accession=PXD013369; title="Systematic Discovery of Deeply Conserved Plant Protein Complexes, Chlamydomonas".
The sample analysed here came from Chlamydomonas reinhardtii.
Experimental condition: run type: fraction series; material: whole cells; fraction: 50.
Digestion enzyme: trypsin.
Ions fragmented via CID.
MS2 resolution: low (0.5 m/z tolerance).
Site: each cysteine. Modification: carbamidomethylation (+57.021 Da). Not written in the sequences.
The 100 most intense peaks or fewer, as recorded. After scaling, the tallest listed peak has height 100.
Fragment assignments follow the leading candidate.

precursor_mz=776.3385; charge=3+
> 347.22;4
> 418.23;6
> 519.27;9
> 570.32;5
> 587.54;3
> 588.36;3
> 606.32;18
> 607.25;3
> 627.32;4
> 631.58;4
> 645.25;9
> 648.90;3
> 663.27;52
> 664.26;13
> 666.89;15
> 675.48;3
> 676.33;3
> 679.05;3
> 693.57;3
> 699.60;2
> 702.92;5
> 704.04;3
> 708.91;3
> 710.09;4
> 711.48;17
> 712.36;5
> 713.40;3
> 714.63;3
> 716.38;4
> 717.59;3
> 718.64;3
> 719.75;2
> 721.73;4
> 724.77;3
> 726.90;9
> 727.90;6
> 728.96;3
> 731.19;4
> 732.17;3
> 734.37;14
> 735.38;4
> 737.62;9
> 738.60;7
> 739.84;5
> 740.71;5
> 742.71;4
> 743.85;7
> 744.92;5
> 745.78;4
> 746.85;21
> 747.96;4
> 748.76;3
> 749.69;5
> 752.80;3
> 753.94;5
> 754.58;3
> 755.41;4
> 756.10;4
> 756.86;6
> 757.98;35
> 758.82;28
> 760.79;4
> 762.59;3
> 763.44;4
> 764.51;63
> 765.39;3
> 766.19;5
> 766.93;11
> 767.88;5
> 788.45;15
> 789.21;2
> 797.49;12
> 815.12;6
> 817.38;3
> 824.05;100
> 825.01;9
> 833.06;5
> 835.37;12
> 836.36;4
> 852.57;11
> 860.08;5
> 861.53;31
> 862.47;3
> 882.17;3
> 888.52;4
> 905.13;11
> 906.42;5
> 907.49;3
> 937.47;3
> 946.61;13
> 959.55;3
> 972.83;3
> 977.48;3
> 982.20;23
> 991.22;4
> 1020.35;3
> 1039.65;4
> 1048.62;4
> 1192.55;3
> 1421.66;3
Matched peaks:
- y3, 347.22
- y4, 418.23
- y5, 519.27
- y6, 606.32
- y6 iso1, 607.25
- y7-H2O or y15-H2O++, 645.25
- y7, 663.27
- y7 iso1, 664.26
- b18-H2O++, 666.89
- b19++, 711.48
- y8-H2O, 716.38
- y8, 734.37
- y8 iso1, 735.38
- b20++, 746.85
- b21-H2O++, 788.45
- b21++, 797.49
- y9-H2O, 817.38
- b22-H2O++, 824.05
- y9, 835.37
- y9 iso1, 836.36
- b23-H2O++, 852.57
- b23++, 861.53
- b24++, 905.13
- y10, 906.42
- y10 iso1, 907.49
- b25-H2O++, 946.61
- y11, 977.48
- b26-H2O++, 982.20
- b14, 1020.35
- b16, 1192.55
- b19, 1421.66
Shortlist: {"GGGGGSSSGSSNGATASAAATAGSTADGR": "high, 99%"}
Chemical formula: C86H143N33O43
Precursor mass error: -3.5 ppm
Matched intensity: 52%
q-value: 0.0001
Order not shown by the fragments: G1-A14, T15-A16, S17-A18, D27-R29